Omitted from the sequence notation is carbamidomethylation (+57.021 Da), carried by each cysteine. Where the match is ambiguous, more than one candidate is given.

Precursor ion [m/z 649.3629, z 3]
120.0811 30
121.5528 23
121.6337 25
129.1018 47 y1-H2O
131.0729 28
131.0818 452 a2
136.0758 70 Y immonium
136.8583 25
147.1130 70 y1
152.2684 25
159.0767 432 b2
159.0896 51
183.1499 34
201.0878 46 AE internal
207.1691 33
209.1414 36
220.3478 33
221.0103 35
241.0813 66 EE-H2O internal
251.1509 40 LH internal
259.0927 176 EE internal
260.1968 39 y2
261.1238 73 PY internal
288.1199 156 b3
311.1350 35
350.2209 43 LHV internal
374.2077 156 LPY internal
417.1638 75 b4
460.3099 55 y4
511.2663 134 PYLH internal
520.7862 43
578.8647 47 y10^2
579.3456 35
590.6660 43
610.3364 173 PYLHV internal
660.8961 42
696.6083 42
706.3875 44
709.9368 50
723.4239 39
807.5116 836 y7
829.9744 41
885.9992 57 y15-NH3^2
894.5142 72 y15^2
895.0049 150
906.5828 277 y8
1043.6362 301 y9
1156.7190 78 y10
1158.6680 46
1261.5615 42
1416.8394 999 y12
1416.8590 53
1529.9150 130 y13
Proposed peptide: SAEELPYLHVPLHTVIK
Posterior probability: 0.99
Precursor error: -0.2 ppm | Bond coverage: 11 of 16 | Measured neutral mass: 1945.067 Da

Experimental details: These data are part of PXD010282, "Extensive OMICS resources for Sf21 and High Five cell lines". Species in the dataset: Spodoptera frugiperda and Trichoplusia ni. The sample: strain: High Five; material: cells; extract: tryptic peptides, high pH reversed-phase prefractionated; method: MaxQuant Andromeda peak list, HCD FTMS. The digestion used trypsin. Fragment m/z values are singly charged equivalents where a charge could be assigned, and as recorded otherwise.